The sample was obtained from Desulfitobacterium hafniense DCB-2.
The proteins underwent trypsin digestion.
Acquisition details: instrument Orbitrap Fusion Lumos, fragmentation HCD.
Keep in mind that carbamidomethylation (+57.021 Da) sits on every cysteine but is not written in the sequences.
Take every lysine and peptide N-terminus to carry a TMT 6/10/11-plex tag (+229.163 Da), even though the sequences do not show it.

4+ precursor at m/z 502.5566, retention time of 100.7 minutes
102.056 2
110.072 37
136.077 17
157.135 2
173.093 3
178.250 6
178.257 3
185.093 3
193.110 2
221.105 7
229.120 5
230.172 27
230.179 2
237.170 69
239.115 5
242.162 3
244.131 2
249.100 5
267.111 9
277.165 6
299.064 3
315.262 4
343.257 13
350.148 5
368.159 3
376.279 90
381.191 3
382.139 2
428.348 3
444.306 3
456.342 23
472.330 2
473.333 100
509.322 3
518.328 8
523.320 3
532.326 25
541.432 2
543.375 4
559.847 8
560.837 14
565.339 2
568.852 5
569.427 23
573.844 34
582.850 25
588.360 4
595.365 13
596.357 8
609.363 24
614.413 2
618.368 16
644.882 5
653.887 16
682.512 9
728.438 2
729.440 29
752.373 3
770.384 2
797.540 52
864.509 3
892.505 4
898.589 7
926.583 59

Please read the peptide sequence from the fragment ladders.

The precursor ion (m/z 502.5566, charge 4+) has a neutral mass of 2006.197 Da.

For the y series, read from the C-terminus and start from water plus a proton (19.018):
y1 376.279: +357.261 = K(+229.16)
y2 473.333: +97.054 = P
y3 588.360: +115.027 = D
From: last y ion; to: whole peptide (MH+); difference: 1418.84 = a gap of unknown composition

b ladder as read from the N-terminus, with a proton (1.007) as the base:
b1 343.257: +342.250 = L/I with the terminal +229.16
b2 456.342: +113.085 = L/I
b3 569.427: +113.085 = L/I
b4 682.512: +113.085 = L/I
b5 797.540: +115.028 = D
b6 926.583: +129.043 = E

Between the cleavages of b 926.583 and y 588.360, by the precursor mass: 493.27 = a gap of unknown composition

Reading, N- to C-terminus: LLLLDE<gap 493.27>DPK (unresolved stretches are given as masses). L is written for L/I.

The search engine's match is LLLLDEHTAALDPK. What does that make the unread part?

HTAAL weighs 493.265, for the gap of 493.27.
Total: 2006.182 Da calculated, 2006.197 Da from the precursor.

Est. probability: 0.99
Peaks accounted for: Imm-E (102.056), Imm-H (110.072), TA internal (173.093), HT-H2O internal (221.105), LD internal (229.120), intact tag (230.172), y2 2+ (237.170), HT internal (239.115), TAA internal (244.131), EH-H2O internal (249.100), EH internal (267.111), a1 (315.262), b1 (343.257), EHT-H2O internal (350.148), EHT internal (368.159), y1 (376.279), HTAA internal (381.191), DEH internal (382.139), a2 (428.348), b2 (456.342), y2 (473.333), b7-H2O 2+ (523.320), b7 2+ (532.326), a3 (541.432), b3 (569.427), b8-H2O 2+ (573.844), b8 2+ (582.850), y3 (588.360), b9-H2O 2+ (609.363), b9 2+ (618.368), b10-H2O 2+ (644.882), b10 2+ (653.887), b4 (682.512), b5 (797.540), a6 (898.589), b6 (926.583)